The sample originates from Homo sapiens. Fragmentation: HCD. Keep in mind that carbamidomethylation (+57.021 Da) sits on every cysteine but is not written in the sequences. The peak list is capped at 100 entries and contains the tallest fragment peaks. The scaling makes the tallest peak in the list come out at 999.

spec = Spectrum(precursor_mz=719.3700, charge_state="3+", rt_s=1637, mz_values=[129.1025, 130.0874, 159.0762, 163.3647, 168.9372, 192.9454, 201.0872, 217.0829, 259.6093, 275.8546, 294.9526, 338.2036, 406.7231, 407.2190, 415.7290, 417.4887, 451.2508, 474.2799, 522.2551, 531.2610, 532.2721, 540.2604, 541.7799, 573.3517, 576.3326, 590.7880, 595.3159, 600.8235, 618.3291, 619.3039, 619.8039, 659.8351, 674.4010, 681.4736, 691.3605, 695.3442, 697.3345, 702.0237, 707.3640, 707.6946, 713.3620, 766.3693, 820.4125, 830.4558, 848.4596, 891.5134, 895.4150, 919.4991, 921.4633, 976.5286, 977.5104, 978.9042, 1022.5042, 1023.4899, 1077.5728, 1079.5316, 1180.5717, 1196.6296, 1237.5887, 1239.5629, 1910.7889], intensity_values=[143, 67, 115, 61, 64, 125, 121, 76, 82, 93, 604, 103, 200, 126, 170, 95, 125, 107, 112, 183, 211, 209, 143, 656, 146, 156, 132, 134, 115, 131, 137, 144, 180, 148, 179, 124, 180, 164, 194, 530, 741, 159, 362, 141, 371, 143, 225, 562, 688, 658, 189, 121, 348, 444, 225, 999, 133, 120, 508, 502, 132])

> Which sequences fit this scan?
RFGIVTSSAGTGTTEDTEAKK (almost certain)

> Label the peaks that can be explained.
1079.53 -> y10, 713.36 -> precursor-H2O³⁺, 921.46 -> y8, 976.53 -> b10, 573.35 -> b5, 919.50 -> b9, 1237.59 -> y12, 848.46 -> b8, 820.41 -> y7, 1022.50 -> y9, 1077.57 -> b11, 540.26 -> y10²⁺, 531.26 -> y10-H2O²⁺, 674.40 -> b6, 691.36 -> y6, 415.73 -> b8-H2O²⁺, 590.79 -> y11²⁺, 576.33 -> y5, 659.84 -> b14-H2O²⁺, 129.10 -> y1-H2O, 830.46 -> b8-H2O, 619.80 -> y12²⁺ isotope, 1180.57 -> y11, 619.30 -> y12²⁺, 451.25 -> b9-H2O²⁺, 201.09 -> int(EA), 618.33 -> b13²⁺, 159.08 -> int(SA), 474.28 -> b4, 217.08 -> int(DT), 130.09 -> y1-NH3

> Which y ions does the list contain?
y5, y6, y7, y8, y9, y10, y11 and y12.